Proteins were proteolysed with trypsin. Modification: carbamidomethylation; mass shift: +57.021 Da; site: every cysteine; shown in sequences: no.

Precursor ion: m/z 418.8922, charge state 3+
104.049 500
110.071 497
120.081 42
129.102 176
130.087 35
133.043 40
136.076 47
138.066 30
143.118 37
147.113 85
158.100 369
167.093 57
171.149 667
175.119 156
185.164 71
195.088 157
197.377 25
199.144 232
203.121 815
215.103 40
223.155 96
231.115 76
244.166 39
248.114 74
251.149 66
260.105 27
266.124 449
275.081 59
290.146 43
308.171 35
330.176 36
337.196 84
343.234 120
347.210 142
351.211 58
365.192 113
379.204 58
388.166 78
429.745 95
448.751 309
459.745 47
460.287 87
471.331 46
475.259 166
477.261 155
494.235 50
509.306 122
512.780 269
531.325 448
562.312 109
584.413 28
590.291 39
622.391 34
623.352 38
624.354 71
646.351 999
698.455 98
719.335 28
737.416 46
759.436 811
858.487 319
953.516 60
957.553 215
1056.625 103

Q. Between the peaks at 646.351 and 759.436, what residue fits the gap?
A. The match is leucine or isoleucine (L/I): gap 113.085, residue mass 113.084.

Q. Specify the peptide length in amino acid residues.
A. It contains 12 residues.

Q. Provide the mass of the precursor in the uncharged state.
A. Taking the proton mass 1.00728 off the m/z and then multiplying by 3 gives 1253.655 Da.

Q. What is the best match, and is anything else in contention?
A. {"MVAGHIDALTAR": "99%"}

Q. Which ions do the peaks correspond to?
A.
| m/z | ion |
|---|---|
| 646.351 | y6+ |
| 203.121 | a2+ |
| 759.436 | y7+ |
| 110.071 | immonium H |
| 266.124 | int(AGH) |
| 531.325 | y5+ |
| 448.751 | y8++ |
| 512.780 | y10++ |
| 195.088 | int(GH) |
| 175.119 | y1+ |
| 477.261 | y9++ |
| 365.192 | int(VAGH) |
| 562.312 | y11++ |
| 223.155 | int(HI-CO) |
| 460.287 | y4+ |
| 231.115 | b2+ |
| 251.149 | int(HI) |
| 953.516 | y9+ |
| 167.093 | int(GH-CO) |
| 330.176 | y3-NH3+ |
| 308.171 | int(GHI) |

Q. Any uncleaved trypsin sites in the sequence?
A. It has none.

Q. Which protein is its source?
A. Vacuolar aminopeptidase 1 (SMACR_04402, A0A8S8ZKZ4), residues 136 to 147.